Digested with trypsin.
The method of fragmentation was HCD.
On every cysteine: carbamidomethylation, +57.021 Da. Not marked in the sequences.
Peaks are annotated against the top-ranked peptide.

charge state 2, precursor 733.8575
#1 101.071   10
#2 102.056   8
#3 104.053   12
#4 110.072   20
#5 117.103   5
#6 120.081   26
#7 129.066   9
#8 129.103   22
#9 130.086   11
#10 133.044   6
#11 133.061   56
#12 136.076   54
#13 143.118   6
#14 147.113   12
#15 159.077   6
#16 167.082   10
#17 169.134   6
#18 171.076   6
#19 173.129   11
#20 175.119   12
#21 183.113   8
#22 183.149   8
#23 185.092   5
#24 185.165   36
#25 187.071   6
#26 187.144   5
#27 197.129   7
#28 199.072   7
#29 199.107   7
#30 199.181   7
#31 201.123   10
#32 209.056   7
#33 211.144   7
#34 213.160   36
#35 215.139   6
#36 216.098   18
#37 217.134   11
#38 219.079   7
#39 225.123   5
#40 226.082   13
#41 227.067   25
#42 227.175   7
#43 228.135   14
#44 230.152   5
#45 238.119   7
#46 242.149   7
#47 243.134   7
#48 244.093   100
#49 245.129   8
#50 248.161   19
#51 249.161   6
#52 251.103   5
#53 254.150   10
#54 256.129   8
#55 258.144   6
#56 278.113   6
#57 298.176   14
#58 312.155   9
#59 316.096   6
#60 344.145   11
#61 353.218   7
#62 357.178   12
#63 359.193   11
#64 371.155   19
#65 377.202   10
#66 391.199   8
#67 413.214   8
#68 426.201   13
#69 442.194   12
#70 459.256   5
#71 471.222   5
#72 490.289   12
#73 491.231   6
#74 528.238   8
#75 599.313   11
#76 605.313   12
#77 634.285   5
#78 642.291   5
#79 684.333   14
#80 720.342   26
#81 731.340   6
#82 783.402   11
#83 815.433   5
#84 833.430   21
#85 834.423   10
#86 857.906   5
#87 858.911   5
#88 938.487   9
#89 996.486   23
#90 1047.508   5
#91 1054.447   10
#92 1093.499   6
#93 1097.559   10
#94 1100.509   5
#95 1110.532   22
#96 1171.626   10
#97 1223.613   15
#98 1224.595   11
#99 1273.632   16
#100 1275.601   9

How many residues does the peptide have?
12 residues long.

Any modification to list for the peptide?
No modification to report.

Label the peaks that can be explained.
- immonium Q, 101.071
- immonium E, 102.056
- y1-H2O+, 129.103
- y1-NH3+, 130.086
- immonium Y, 136.076
- y1+, 147.113
- a2+, 216.098
- b2-H2O+, 226.082
- b2-NH3+, 227.067
- y2-H2O+, 230.152
- b2+, 244.093
- y2+, 248.161
- int. IDD, 344.145
- b3+, 357.178
- y3-H2O+, 359.193
- y3+, 377.202
- int. LNY, 391.199
- b4+, 471.222
- y4+, 490.289
- y5+, 605.313
- b5+, 634.285
- y6+, 720.342
- y7+, 833.430
- y8+, 996.486
- y9-NH3+, 1093.499
- y9+, 1110.532
- y10+, 1223.613

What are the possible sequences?
DQLNYIDDLETK (confidence 99%)

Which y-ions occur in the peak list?
y1, y2, y3, y4, y5, y6, y7, y8, y9 and y10.